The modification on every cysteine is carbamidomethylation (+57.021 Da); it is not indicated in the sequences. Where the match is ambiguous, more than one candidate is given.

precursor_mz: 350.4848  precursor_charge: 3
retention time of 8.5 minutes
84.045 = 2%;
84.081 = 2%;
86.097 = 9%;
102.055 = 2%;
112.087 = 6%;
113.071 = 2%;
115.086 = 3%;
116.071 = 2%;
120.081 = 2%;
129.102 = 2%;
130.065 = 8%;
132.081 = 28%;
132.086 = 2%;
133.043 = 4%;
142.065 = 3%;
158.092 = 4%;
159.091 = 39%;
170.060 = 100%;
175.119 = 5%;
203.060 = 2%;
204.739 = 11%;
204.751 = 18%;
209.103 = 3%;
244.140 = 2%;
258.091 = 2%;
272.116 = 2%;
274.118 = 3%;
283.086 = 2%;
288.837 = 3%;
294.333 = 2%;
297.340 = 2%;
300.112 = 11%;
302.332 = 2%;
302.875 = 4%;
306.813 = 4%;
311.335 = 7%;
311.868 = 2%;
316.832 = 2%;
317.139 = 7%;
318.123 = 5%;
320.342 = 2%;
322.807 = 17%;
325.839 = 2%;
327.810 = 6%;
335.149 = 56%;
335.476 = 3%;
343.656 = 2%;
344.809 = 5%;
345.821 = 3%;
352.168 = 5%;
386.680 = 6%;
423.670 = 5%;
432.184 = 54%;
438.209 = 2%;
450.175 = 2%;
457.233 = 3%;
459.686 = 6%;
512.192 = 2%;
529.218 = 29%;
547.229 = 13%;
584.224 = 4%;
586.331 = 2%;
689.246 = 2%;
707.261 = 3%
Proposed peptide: WCRPDCR (prob. 0.99)
Mods: only the fixed ones; Formula: C42H64N16O12S2; Calculated mass: 1048.4331 Da; Mass error: -0.5 ppm; Share of listed intensity explained: 44%; Cleavages seen: 6 of 6
Annotation: imm. R-NH3 112.087 | imm. C(cam) 133.043 | y1-NH3+ 158.092 | imm. W 159.091 | y1+ 175.119 | y4++ 274.118 | y2-H2O+ 317.139 | y2-NH3+ 318.123 | y2+ 335.149 | y5-NH3++ 343.656 | parent-NH3+++ 344.809 | y5++ 352.168 | y6-NH3++ 423.670 | y6++ 432.184 | y3+ 450.175 | y4-H2O+ 529.218 | y4+ 547.229

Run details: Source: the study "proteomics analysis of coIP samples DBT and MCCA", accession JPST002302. Sample: Mus musculus. Enzymatic digestion was performed using trypsin. Instrument: Q Exactive, HCD.